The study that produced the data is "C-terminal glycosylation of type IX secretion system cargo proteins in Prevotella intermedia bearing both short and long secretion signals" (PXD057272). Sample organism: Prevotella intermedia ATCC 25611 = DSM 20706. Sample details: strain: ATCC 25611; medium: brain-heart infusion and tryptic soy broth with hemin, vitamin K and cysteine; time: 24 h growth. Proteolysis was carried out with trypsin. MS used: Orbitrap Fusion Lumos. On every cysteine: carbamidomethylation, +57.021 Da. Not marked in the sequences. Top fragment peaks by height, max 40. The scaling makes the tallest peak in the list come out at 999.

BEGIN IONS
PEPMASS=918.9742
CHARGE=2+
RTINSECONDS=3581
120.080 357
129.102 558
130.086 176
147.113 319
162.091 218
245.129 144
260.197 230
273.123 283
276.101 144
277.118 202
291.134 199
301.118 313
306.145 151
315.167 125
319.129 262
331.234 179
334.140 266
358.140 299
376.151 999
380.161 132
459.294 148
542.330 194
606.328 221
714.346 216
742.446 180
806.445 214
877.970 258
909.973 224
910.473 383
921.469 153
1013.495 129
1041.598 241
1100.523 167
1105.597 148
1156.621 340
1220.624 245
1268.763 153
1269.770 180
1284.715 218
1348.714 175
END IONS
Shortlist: {"[Acetyl]-FEGIKDALDSIM[Oxidation]QAIK": "85%"}
PTMs: acetylation on the N-terminus and oxidation on M12 | Calculated mass: 1835.9339 Da | Error: -0.0 ppm | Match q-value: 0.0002 | Source protein: Enolase (eno, A0A2A6EF08) | Protein's organism: Prevotella intermedia | Order not fixed by the main ion series: F1-E2, A7-L8, S10-I11
Ions assigned: 376.151 is b3; 129.102 is y1-18; 910.473 is parent-18(2+) 13C; 120.080 is imm F; 1156.621 is y11-64; 147.113 is y1; 301.118 is b2-18; 358.140 is b3-18; 319.129 is b2; 1220.624 is y11; 1041.598 is y10-64; 260.197 is y2; 909.973 is parent-18(2+); 606.328 is y5; 162.091 is a1; 1284.715 is y12-64; 714.346 is b6-18; 806.445 is y7; 291.134 is a2; 542.330 is y5-64; 742.446 is y7-64; 331.234 is y3; 130.086 is y1-17; 1348.714 is y12; 1100.523 is b10-18; 921.469 is y8; 1105.597 is y10; 459.294 is y4; 276.101 is M[Oxidation]Q internal; 1013.495 is b9-18; 315.167 is KDA internal